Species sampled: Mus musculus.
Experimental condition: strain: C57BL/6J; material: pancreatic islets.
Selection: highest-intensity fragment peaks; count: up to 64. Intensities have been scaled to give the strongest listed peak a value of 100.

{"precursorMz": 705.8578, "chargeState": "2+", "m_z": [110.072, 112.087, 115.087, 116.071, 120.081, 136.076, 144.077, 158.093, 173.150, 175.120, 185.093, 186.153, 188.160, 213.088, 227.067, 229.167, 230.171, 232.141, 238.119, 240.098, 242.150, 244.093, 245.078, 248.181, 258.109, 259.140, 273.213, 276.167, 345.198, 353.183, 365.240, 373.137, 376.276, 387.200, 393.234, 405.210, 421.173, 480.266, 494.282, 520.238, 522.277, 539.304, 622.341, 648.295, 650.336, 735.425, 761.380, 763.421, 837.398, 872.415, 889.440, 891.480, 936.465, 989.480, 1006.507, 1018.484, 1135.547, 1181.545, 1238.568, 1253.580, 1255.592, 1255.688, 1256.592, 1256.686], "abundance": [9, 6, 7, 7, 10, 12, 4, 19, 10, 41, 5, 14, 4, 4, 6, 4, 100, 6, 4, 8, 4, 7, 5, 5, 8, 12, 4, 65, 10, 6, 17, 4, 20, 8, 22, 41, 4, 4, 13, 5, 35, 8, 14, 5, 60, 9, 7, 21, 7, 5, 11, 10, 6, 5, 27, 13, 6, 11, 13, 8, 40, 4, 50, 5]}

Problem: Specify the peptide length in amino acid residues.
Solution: 9 residues long.

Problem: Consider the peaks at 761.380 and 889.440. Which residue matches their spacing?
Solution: Peak-to-peak difference 128.060; matches glutamine (Q), residue mass 128.059.

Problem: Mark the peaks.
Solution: 230.171 = whole tag | 276.167 = y2 | 650.336 = b3 | 175.120 = y1 | 405.210 = y3 | 522.277 = b2 | 1006.507 = b6 | 393.234 = b1 | 763.421 = b4 | 158.093 = y1-NH3 | 365.240 = a1 | 622.341 = a3 | 494.282 = a2 | 1018.484 = y8 | 259.140 = y2-NH3 | 136.076 = imm(Y) | 889.440 = y7 | 891.480 = b5 | 735.425 = a4 | 258.109 = EQ internal | 387.200 = y3-H2O | 240.098 = EQ-H2O internal | 244.093 = QN(deam) internal | 761.380 = y6 | 112.087 = imm(R-NH3) | 227.067 = N(deam)E-H2O internal | 1135.547 = b7 | 989.480 = b6-NH3 | 648.295 = y5 | 872.415 = y7-NH3 | 520.238 = y4 | 245.078 = N(deam)E internal | 242.150 = QL internal | 373.137 = QN(deam)E internal

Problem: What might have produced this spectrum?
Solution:
* (tmt)-YEQLQN(deam)ETR (99%)

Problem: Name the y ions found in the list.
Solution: y1, y2, y3, y4, y5, y6, y7 and y8.

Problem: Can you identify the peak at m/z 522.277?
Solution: The signal at m/z 522.277 is annotated b2: the first 2 residues (YE), charge 1+.

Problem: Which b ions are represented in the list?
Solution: b1, b2, b3, b4, b5, b6 and b7.

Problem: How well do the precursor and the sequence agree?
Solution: Referenced to the computed m/z of 705.8568, the error is +1.5 ppm.